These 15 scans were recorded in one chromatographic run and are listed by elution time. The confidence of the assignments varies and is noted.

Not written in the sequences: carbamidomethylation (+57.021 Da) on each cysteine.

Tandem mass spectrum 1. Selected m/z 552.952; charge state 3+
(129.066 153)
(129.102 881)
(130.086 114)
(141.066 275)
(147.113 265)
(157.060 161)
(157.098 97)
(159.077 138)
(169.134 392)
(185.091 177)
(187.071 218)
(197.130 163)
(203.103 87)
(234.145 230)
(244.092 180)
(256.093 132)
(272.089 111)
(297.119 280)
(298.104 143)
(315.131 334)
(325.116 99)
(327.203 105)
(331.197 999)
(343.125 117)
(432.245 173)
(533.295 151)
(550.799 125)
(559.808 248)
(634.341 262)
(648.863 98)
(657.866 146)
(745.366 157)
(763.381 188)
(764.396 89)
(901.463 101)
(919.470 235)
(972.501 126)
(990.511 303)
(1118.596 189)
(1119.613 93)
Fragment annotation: 147.113 (y1) | 234.145 (y2) | 331.197 (y3) | 432.245 (y4) | 533.295 (y5) | 634.341 (y6) | 763.381 (y7) | 919.470 (y9) | 990.511 (y10) | 1118.596 (y11) | 559.808 (y11 2+) | 657.866 (y13 2+) | 187.071 (b2) | 343.125 (b4) | 129.102 (y1-H2O) | 130.086 (y1-NH3) | 157.098 (y3-H2O 2+) | 745.366 (y7-H2O) | 901.463 (y9-H2O) | 972.501 (y10-H2O) | 550.799 (y11-H2O 2+) | 648.863 (y13-H2O 2+) | 256.093 (b3-H2O) | 325.116 (b4-H2O) | 159.077 (a2) | 315.131 (a4) | 129.066 (int. AG) | 157.060 (int. SS(-h2o)) | 169.134 (int. PV-CO) | 185.091 (int. PS) | 197.130 (int. PV) | 203.103 (int. TT) | 272.089 (int. DSS(-h2o))
Best candidate: ADSS(-h2o)PVKAGVETTTPSK
ID confidence: tentative, 50%
Next best: ADS(-h2o)SPVKAGVETTTPSK (tentative, 40%)
The site of the modification is ambiguous.

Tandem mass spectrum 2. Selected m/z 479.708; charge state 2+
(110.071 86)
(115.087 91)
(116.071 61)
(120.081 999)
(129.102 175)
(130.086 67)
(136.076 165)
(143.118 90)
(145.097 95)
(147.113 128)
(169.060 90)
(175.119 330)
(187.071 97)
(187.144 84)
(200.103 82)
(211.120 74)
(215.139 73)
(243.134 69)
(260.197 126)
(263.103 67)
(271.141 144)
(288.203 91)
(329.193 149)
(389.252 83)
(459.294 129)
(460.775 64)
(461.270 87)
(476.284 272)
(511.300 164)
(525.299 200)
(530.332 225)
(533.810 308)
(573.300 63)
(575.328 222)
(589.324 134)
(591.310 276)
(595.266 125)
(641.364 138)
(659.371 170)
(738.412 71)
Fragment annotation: -
Best candidate: unassigned

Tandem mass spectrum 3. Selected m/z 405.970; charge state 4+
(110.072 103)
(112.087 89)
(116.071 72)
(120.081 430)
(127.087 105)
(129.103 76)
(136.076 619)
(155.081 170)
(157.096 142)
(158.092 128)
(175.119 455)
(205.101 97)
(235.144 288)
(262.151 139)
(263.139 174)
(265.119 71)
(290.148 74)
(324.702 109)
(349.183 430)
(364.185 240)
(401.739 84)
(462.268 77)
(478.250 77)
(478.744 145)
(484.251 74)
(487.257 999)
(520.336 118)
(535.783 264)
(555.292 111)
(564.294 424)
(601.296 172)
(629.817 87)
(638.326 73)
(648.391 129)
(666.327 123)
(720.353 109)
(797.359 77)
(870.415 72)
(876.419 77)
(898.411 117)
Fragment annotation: 175.119 (y1) | 290.148 (y2) | 601.296 (y5) | 876.419 (y8) | 520.336 (b4) | 648.391 (b5) | 324.702 (b5 2+) | 401.739 (b7 2+) | 158.092 (y1-NH3) | 127.087 (b2-NH3 2+) | 110.072 (immonium H) | 112.087 (immonium R-NH3) | 120.081 (immonium F)
Best candidate: IRHIQPGAFDT(-h2o)LDR
ID confidence: tentative, 50%
Next best: IRHIQPGAFD(-h2o)TLDR (speculative, 35%)
The site of the modification is ambiguous.

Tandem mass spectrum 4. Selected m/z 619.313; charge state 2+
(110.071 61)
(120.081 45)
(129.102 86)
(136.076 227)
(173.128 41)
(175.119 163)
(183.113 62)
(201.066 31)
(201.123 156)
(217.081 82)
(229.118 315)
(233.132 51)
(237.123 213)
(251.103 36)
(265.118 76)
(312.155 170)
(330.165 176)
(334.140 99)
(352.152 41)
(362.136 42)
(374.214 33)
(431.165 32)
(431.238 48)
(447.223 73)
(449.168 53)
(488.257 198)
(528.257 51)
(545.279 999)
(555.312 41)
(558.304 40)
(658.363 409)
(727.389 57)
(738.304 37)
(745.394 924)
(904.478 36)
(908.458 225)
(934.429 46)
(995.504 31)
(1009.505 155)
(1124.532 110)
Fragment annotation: 175.119 (y1) | 374.214 (y4) | 431.238 (y5) | 488.257 (y6) | 545.279 (y7) | 658.363 (y8) | 745.394 (y9) | 908.458 (y10) | 1009.505 (y11) | 1124.532 (y12) | 229.118 (b2) | 330.165 (b3) | 528.257 (y7-NH3) | 727.389 (y9-H2O) | 312.155 (b3-H2O) | 201.123 (a2) | 217.081 (int. DT) | 237.123 (int. TY-CO) | 251.103 (int. YS) | 265.118 (int. TY) | 334.140 (int. TYS-H2O) | 352.152 (int. TYS) | 136.076 (immonium Y)
Best candidate: LDTYSLGGGGAAR
ID confidence: firm, 99%
PTMs: none
Elemental formula: C52H84N16O19
Order not shown by the fragments: G10-A12

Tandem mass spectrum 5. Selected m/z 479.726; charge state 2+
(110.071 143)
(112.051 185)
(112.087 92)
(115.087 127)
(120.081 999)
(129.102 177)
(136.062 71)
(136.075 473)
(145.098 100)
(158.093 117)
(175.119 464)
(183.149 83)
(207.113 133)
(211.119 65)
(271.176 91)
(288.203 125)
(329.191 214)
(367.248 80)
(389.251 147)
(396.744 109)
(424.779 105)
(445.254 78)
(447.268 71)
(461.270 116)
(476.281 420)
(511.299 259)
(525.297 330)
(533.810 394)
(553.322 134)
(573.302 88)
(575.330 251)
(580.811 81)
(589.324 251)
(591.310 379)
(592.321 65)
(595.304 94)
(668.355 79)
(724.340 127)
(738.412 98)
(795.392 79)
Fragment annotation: 175.119 (y1) | 595.304 (y4) | 724.340 (y5) | 795.392 (y6) | 158.093 (y1-NH3) | 207.113 (a2) | 112.087 (immonium R-NH3) | 120.081 (immonium F) | 136.075 (immonium Y)
Best candidate: YAELCFR
ID confidence: fair, 80%

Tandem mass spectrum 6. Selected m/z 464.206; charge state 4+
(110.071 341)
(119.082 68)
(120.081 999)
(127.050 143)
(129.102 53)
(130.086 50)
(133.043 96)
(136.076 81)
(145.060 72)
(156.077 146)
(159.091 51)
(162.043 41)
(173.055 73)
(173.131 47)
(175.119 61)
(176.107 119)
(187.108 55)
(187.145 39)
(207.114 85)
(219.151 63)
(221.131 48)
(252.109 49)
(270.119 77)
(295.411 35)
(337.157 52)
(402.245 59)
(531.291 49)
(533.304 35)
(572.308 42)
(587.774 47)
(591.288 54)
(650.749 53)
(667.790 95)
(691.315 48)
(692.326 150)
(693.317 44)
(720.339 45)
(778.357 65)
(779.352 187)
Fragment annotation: 156.077 (y1) | 270.119 (y2) | 591.288 (y5) | 720.339 (y6) | 587.774 (y10 2+) | 173.055 (b2) | 667.790 (b12 2+) | 252.109 (y2-H2O) | 127.050 (y2-NH3 2+) | 145.060 (a2) | 187.108 (int. SV) | 110.071 (immonium H) | 120.081 (immonium F) | 133.043 (immonium C(cam))
Best candidate: GDVFTCSVMHEALHNH
ID confidence: good, 90%
PTMs: only the fixed ones
Elemental formula: C78H116N24O25S2
Order not shown by the fragments: G1-D2, V3-C6, S7-H10, L13-H14

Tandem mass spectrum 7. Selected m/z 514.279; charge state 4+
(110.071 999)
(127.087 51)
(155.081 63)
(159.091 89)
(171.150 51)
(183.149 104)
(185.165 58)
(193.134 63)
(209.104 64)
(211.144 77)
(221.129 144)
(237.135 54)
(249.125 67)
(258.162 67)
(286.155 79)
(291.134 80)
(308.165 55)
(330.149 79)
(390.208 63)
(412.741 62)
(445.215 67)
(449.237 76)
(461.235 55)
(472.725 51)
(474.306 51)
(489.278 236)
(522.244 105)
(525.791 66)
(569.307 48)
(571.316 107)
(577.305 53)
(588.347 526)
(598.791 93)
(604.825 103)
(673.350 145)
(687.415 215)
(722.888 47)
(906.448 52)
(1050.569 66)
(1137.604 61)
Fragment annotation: 390.208 (y3) | 489.278 (y4) | 588.347 (y5) | 687.415 (y6) | 412.741 (y7 2+) | 1050.569 (y9) | 525.791 (y9 2+) | 1137.604 (y10) | 569.307 (y10 2+) | 604.825 (y11 2+) | 673.350 (y12 2+) | 449.237 (y12 3+) | 722.888 (y13 2+) | 577.305 (y15 3+) | 571.316 (y5-NH3) | 308.165 (b3-NH3) | 183.149 (int. PL-CO) | 209.104 (int. HA) | 211.144 (int. PL) | 237.135 (int. VH) | 258.162 (int. VW-CO) | 286.155 (int. VW) | 110.071 (immonium H) | 159.091 (immonium W)
Best candidate: NPLVWVHASPEHVVVTRN
ID confidence: firm, 99%
PTMs: none
Elemental formula: C93H144N28O25
Order not shown by the fragments: N1-L3, V4-W5, P10-E11, T16-N18

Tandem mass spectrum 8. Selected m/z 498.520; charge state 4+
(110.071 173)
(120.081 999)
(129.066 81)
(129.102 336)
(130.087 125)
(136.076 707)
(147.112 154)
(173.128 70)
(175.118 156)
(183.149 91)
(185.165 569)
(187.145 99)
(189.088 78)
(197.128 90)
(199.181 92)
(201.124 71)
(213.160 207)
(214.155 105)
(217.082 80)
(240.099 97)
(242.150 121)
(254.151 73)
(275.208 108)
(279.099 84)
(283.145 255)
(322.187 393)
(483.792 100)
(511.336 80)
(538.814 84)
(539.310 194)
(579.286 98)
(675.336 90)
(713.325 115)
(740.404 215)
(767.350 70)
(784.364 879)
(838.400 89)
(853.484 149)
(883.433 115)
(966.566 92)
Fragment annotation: 147.112 (y1) | 275.208 (y2) | 511.336 (y4) | 740.404 (y6) | 853.484 (y7) | 966.566 (y8) | 483.792 (y8 2+) | 784.364 (b7) | 129.102 (y1-H2O) | 130.087 (y1-NH3) | 538.814 (y9-H2O 2+) | 539.310 (y9-NH3 2+) | 283.145 (a2) | 173.128 (int. TV-CO) | 189.088 (int. DT-CO) | 201.124 (int. TV) | 214.155 (int. IQ-CO) | 217.082 (int. DT) | 242.150 (int. IQ) | 279.099 (int. YD) | 110.071 (immonium H) | 120.081 (immonium F) | 136.076 (immonium Y)
Best candidate: FYDTVGTIQLINDHVKK
ID confidence: good, 90%
PTMs: none
Elemental formula: C91H143N23O27
Order not shown by the fragments: F1-T7, I8-Q9, N12-D13, H14-V15

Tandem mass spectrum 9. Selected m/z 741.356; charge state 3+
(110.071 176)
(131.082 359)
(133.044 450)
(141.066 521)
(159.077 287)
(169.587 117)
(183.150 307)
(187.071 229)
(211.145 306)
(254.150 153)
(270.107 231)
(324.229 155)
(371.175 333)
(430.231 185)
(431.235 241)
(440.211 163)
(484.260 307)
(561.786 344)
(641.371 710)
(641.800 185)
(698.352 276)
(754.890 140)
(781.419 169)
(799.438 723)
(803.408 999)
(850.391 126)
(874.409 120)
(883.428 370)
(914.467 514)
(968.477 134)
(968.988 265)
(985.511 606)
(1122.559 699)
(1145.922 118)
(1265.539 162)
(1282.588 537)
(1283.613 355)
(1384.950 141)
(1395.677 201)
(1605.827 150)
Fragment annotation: 985.511 (y8) | 1122.559 (y9) | 561.786 (y9 2+) | 914.467 (y15 2+) | 159.077 (b2) | 968.477 (y8-NH3) | 484.260 (y8-H2O 2+) | 141.066 (b2-H2O) | 440.211 (b8-NH3 2+) | 131.082 (a2) | 110.071 (immonium H)
Best candidate: ASSM(ox)RSLFSDHGKYVESFR selected as M+2
ID confidence: tentative, 60%

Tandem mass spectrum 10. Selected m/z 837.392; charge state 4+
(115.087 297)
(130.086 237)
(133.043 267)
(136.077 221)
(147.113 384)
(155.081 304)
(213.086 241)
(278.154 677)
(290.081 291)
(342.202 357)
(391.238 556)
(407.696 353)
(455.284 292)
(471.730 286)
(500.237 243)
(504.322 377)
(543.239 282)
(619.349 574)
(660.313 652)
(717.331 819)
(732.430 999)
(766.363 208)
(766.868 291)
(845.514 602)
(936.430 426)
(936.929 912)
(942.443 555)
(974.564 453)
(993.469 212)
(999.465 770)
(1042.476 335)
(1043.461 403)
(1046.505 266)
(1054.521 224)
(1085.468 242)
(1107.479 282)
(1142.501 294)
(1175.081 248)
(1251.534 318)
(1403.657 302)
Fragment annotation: 147.113 (y1) | 278.154 (y2) | 391.238 (y3) | 504.322 (y4) | 619.349 (y5) | 732.430 (y6) | 845.514 (y7) | 974.564 (y8) | 766.868 (y13 2+) | 660.313 (b6) | 717.331 (b7) | 407.696 (b8 2+) | 942.443 (b9) | 471.730 (b9 2+) | 999.465 (b10) | 500.237 (b10 2+) | 1403.657 (b14) | 766.363 (b15 2+) | 936.430 (b19 2+) | 1042.476 (b21 2+) | 1251.534 (b24 2+) | 130.086 (y1-NH3) | 155.081 (int. GP) | 213.086 (int. PD) | 290.081 (int. EC) | 342.202 (int. ILD) | 455.284 (int. ILDI) | 133.043 (immonium C(cam)) | 136.077 (immonium Y) | 936.929 (b19 2+ isotope)
Best candidate: GYRGPEGPQGPP(ox)GHQGP(ox)P(ox)GPDECEILDIIMK
ID confidence: fair, 65%

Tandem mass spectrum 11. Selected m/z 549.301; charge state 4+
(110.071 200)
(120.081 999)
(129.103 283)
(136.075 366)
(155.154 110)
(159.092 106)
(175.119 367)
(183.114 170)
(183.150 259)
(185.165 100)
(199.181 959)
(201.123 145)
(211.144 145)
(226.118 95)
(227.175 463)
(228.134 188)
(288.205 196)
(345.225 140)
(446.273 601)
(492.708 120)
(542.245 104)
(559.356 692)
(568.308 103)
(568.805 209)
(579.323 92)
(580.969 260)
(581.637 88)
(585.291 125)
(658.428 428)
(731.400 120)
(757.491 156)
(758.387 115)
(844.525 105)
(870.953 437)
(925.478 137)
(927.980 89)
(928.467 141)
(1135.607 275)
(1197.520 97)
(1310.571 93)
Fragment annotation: 175.119 (y1) | 288.205 (y2) | 345.225 (y3) | 446.273 (y4) | 559.356 (y5) | 658.428 (y6) | 757.491 (y7) | 844.525 (y8) | 758.387 (y14 2+) | 870.953 (y16 2+) | 580.969 (y16 3+) | 927.980 (y17 2+) | 227.175 (b2) | 925.478 (b17 2+) | 199.181 (a2) | 226.118 (int. PQ) | 228.134 (int. LN) | 120.081 (immonium F)
Best candidate: ILLNPQDKDGSFSVVITGLR with a sodium ion in place of a proton (+21.982 Da) (unlocalised)
ID confidence: good, 90%

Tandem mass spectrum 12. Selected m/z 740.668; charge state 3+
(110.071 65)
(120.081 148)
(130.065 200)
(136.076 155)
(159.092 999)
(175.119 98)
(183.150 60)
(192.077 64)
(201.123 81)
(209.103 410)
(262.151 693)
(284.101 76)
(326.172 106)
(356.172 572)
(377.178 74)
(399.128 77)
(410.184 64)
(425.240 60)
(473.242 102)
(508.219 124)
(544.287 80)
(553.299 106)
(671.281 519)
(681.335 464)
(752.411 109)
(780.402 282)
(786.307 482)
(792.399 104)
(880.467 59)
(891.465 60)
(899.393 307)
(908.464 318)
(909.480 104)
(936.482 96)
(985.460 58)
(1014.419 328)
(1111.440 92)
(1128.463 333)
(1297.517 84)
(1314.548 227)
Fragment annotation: 175.119 (y1) | 262.151 (y2) | 544.287 (y5) | 792.399 (y7) | 891.465 (y8) | 201.123 (a2) | 120.081 (immonium F) | 136.076 (immonium Y)
Best candidate: VEDEGN(deam)YTCLFVTFPQGSR
ID confidence: tentative, 45%

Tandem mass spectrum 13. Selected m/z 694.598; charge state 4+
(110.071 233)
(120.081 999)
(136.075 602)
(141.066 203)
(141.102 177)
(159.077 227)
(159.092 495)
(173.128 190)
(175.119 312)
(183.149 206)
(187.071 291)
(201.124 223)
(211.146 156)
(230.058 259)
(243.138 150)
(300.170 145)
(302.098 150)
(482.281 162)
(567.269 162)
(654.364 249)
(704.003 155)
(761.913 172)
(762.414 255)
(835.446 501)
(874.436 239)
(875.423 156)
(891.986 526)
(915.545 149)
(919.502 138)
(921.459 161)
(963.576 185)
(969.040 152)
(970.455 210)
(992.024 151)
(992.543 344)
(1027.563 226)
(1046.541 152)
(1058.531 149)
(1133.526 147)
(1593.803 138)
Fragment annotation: 175.119 (y1) | 482.281 (y4) | 761.913 (y14 2+) | 835.446 (y15 2+) | 891.986 (y16 2+) | 992.024 (y18 2+) | 1027.563 (y19 2+) | 187.071 (b2) | 302.098 (b3) | 159.077 (a2) | 110.071 (immonium H) | 120.081 (immonium F) | 762.414 (y14 2+ isotope)
Best candidate: AN(deam)DSFGEASIIFSNGRDLLIGDIHGR
ID confidence: good, 90%
PTMs: deamidation on N2
Elemental formula: C120H187N35O41
Order not shown by the fragments: A1-N2, S4-E7, S9-I10, S13-D22, I23-G25

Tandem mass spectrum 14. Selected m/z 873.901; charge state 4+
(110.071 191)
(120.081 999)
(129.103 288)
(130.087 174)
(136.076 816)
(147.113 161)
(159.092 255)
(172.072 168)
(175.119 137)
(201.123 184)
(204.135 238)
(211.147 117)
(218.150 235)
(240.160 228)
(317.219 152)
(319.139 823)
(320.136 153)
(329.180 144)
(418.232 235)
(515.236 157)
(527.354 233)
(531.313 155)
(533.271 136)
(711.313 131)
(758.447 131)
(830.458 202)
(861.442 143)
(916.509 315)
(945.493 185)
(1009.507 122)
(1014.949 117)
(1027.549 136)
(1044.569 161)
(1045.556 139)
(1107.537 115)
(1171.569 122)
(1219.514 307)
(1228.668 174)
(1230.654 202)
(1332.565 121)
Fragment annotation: 147.113 (y1) | 204.135 (y2) | 317.219 (y3) | 527.354 (y5) | 830.458 (y8) | 945.493 (y9) | 1014.949 (b18 2+) | 129.103 (y1-H2O) | 130.087 (y1-NH3) | 110.071 (immonium H) | 120.081 (immonium F) | 136.076 (immonium Y)
Best candidate: FSDFDVVPSTSCSHDYLAIYDGAN(deam)TSDPLLGK
ID confidence: tentative, 60%

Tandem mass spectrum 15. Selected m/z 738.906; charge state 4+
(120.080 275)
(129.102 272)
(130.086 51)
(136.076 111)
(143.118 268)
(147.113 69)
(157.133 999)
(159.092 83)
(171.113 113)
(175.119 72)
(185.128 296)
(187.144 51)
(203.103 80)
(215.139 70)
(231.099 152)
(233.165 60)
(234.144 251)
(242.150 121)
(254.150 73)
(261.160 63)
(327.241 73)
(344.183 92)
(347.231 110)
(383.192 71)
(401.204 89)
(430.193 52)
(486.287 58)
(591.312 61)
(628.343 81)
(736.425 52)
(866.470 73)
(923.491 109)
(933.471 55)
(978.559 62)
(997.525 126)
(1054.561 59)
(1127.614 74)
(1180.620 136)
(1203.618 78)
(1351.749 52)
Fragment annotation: 147.113 (y1) | 234.144 (y2) | 347.231 (y3) | 736.425 (y6) | 978.559 (y8) | 1180.620 (y10) | 933.471 (y17 2+) | 997.525 (y18 2+) | 866.470 (y23 3+) | 185.128 (b2) | 242.150 (b3) | 129.102 (y1-H2O) | 130.086 (y1-NH3) | 157.133 (a2) | 143.118 (int. LG-CO) | 171.113 (int. LG) | 187.144 (int. IT-CO) | 203.103 (int. TE-CO) | 215.139 (int. IT) | 231.099 (int. TE) | 233.165 (int. IF-CO) | 261.160 (int. IF) | 344.183 (int. ITE) | 401.204 (int. GITE) | 430.193 (int. KDAN(deam)) | 120.080 (immonium F)
Best candidate: ALGITEIFIKDAN(deam)LTGLSDNKEIFLSK selected as M+1
ID confidence: good, 90%
PTMs: deamidation on N13
Elemental formula: C134H219N31O43
Order not shown by the fragments: A1-L2, T5-I9, D11-L17, S18-D19, N20-K21, E22-F24

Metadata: Biological source: Homo sapiens. Sample details: material: urine; method: Orbitrap Exploris 480, FAIMS 3 compensation voltages, 180 min gradient. The proteins were cleaved with trypsin. The experiment used HCD for fragmentation.